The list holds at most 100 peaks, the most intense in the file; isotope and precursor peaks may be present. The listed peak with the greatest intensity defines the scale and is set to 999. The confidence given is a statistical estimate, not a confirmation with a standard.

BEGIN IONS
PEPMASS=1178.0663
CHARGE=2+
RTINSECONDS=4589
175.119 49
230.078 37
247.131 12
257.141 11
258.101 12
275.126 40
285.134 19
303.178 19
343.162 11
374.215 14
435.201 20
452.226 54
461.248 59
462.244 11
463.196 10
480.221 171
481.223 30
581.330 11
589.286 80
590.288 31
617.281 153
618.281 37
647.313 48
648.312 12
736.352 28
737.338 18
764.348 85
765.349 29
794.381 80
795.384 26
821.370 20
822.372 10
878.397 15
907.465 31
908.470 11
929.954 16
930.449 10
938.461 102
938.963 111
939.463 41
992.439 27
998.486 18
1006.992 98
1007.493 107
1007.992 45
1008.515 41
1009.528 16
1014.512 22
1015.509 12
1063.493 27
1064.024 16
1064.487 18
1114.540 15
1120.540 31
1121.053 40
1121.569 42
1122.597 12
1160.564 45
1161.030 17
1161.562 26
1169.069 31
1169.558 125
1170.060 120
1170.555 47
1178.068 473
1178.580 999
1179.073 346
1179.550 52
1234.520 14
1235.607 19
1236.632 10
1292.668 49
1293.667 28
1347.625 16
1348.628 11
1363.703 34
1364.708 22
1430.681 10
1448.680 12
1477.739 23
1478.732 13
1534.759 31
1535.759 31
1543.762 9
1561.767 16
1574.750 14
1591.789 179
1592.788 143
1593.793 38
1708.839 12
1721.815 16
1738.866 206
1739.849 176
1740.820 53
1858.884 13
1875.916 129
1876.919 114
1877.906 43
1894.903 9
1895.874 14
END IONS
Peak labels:
  175.119 y1
  230.078 b2
  247.131 int. HH-CO
  257.141 int. HF-CO
  275.126 int. HH
  285.134 int. HF
  303.178 y3
  343.162 b3
  374.215 y4
  452.226 a4
  461.248 y5
  463.196 b4-NH3
  480.221 b4
  481.223 b4 M+1
  589.286 a5
  590.288 a5 M+1
  617.281 b5
  618.281 b5 M+1
  647.313 y7
  648.312 y7 M+1
  736.352 a6
  764.348 b6
  765.349 b6 M+1
  794.381 y8
  795.384 y8 M+1
  821.370 b7
  822.372 b7 M+1
  878.397 b8
  907.465 y9
  908.470 y9 M+1
  929.954 y19-NH3²⁺
  930.449 y19-NH3²⁺ M+1
  938.461 y19²⁺
  938.963 y19²⁺ M+1
  939.463 y19²⁺ M+2
  992.439 b9
  998.486 y20-NH3²⁺
  1006.992 y20²⁺
  1007.493 y20²⁺ M+1
  1007.992 y20²⁺ M+2
  1008.515 y10
  1169.069 parent-H2O²⁺
  1169.558 parent-NH3²⁺
  1170.060 parent-NH3²⁺ M+1
  1170.555 parent-NH3²⁺ M+2
  1178.068 parent²⁺
  1292.668 y13
  1293.667 y13 M+1
  1347.625 b13
  1348.628 b13 M+1
  1363.703 y14
  1364.708 y14 M+1
  1448.680 b14
  1477.739 y15
  1478.732 y15 M+1
  1534.759 y16
  1535.759 y16 M+1
  1543.762 b15-H2O
  1561.767 b15
  1574.750 y17-NH3
  1591.789 y17
  1592.788 y17 M+1
  1593.793 y17 M+2
  1708.839 b16
  1721.815 y18-NH3
  1738.866 y18
  1858.884 y19-NH3
  1875.916 y19
  1876.919 y19 M+1
  1894.903 b18
Ranked matches:
* DNIHHFGGNAGNLTIFGESAGAR | 99%
Theoretical neutral mass: 2354.1152 Da
Precursor mass error: +1.2 ppm
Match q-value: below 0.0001
Precursor neutral mass: 2354.118 Da
Residues the ladder does not order: D1-N2, G11-L13, G17-E18, G21-A22

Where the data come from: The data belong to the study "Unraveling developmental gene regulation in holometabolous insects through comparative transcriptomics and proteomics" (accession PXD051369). The origin of the sample is Bombyx mori. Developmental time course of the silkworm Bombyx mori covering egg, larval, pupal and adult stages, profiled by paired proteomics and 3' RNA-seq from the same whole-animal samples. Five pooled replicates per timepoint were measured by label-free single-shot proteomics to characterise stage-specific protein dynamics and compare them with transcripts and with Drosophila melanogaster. For digestion, trypsin was used. The instrument was Orbitrap Exploris 480, and the fragmentation method was HCD.